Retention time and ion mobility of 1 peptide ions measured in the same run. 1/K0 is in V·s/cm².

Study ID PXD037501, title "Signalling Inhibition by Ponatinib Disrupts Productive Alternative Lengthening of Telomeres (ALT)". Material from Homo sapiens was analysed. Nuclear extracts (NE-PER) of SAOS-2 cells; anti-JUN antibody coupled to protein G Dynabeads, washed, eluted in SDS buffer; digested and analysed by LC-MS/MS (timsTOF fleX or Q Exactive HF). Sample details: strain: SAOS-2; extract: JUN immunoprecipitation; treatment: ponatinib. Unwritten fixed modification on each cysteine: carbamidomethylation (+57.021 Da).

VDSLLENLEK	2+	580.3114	53.4	0.843